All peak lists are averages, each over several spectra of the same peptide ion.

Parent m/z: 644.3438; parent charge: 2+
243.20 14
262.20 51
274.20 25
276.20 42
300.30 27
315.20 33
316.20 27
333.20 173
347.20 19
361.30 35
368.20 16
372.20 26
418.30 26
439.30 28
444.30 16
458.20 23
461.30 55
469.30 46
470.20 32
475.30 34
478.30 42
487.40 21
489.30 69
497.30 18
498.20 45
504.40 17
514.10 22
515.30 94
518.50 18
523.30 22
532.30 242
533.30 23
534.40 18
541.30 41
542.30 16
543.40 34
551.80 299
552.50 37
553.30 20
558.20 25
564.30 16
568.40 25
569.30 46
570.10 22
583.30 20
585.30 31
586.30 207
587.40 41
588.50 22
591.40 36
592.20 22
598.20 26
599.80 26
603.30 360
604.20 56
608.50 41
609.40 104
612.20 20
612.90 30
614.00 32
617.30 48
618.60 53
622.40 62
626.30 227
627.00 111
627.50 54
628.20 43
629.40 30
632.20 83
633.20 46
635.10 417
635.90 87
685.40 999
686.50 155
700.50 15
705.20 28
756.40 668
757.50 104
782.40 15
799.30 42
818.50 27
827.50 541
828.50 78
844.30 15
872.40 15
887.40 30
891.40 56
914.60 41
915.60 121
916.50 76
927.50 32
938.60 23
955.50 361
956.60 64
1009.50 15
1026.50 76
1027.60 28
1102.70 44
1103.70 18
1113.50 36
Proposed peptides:
1) NAFQAAPVQVSR (prob. 0.99)
Mods: none
Formula: C56H90N18O17
From protein: Arginine biosynthesis bifunctional protein ArgJ, mitochondrial (SPBC1271.14, O94346)
Protein's organism: Schizosaccharomyces pombe
Fragment annotation:
* 262.20 = y2
* 315.20 = b3-H2O
* 333.20 = b3
* 361.30 = y3
* 461.30 = b4
* 489.30 = y4
* 515.30 = b5-NH3
* 532.30 = b5
* 533.30 = b5 isotope
* 551.80 = y10++
* 585.30 = b6-H2O
* 586.30 = b6-NH3
* 603.30 = b6
* 604.20 = b6 isotope
* 635.10 = p-H2O++
* 685.40 = y6
* 686.50 = y6 isotope
* 756.40 = y7
* 757.50 = y7 isotope
* 827.50 = y8
* 828.50 = y8 isotope
* 927.50 = b9
* 955.50 = y9
* 956.60 = y9 isotope
* 1026.50 = b10
* 1027.60 = b10 isotope
* 1102.70 = y10
* 1103.70 = y10 isotope
* 1113.50 = b11

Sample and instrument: Sampled organism(s): Schizosaccharomyces pombe. Fragmentation = CID. The fragment scans are low resolution (about ±0.5 m/z).